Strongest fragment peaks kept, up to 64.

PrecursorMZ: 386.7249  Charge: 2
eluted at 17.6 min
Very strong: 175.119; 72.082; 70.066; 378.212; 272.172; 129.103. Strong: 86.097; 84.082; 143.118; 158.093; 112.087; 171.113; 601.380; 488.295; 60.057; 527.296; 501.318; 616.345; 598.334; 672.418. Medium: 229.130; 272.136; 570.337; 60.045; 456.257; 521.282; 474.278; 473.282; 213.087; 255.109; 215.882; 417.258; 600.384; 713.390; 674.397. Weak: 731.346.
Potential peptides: {"RDLAAAR": "99%"}
Modified residues: none; Formula: C31H57N13O10; Bonds covered: 5 of 6; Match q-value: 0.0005; From protein: Kinesin-like protein KIF11 (Kif11, Q6P9P6); Protein's organism: Mus musculus
Matched peaks: y1 +R 175.12; y5 501.32; y6 +D 616.35; b2 +RD 272.14; b4 +LA 456.26; b5 +A 527.30; b6 +A 598.33; y1-NH3 158.09; y2-NH3 229.13; b2-NH3 255.11; a6 570.34; prec-NH3++ 378.21; imm. L/I 86.10; imm. R-NH3 112.09

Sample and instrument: organism=Mus musculus. Sample details: material: nuclear extract; extract: GFP-trap immunoprecipitate. Protease for the digest: trypsin. Spectra were acquired by HCD fragmentation; the instrument was Q Exactive HF-X.